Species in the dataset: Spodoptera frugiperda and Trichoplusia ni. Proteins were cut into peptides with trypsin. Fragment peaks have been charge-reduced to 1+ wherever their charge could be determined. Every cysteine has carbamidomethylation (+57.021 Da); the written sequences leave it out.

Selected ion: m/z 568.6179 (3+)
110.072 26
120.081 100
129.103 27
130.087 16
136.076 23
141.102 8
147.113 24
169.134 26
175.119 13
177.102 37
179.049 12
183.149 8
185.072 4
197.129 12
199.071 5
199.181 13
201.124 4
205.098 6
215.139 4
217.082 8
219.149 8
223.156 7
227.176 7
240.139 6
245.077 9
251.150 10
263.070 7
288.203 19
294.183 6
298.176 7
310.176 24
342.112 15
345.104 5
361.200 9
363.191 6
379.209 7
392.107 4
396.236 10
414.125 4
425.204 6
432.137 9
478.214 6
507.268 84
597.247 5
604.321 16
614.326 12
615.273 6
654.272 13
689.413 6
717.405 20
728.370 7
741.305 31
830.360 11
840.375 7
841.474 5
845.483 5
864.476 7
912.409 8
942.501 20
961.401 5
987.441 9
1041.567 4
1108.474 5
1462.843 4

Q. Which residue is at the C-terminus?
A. The residue is lysine (K).

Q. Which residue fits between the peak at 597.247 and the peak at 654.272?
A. Subtraction gives 57.025, which matches the residue mass of glycine (G) (57.021).

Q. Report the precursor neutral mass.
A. 1702.832 Da, found by subtracting 1.00728 from the m/z and multiplying the difference by 3.

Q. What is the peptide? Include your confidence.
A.
1. HIQQPLFVSGGDDYK (99%)

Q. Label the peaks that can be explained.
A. 110.072: imm H | 120.081: imm F | 129.103: y1-H2O | 130.087: y1-NH3 | 136.076: imm Y | 147.113: y1 | 223.156: a2 | 251.150: b2 | 310.176: y2 | 345.104: int GGDD | 361.200: b3-H2O | 379.209: b3 | 425.204: y3 | 507.268: b4 | 597.247: y5 | 604.321: b5 | 654.272: y6 | 689.413: a6 | 717.405: b6 | 741.305: y7 | 840.375: y8 | 864.476: b7 | 987.441: y9

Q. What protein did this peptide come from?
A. Coatomer subunit alpha (LOC118270806, A0A9R0DV21, Spodoptera frugiperda), residues 60 to 74 (not unique: other genes encoding it, 2).

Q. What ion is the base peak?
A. m/z 120.081 is due to imm F, that is, the immonium ion of phenylalanine.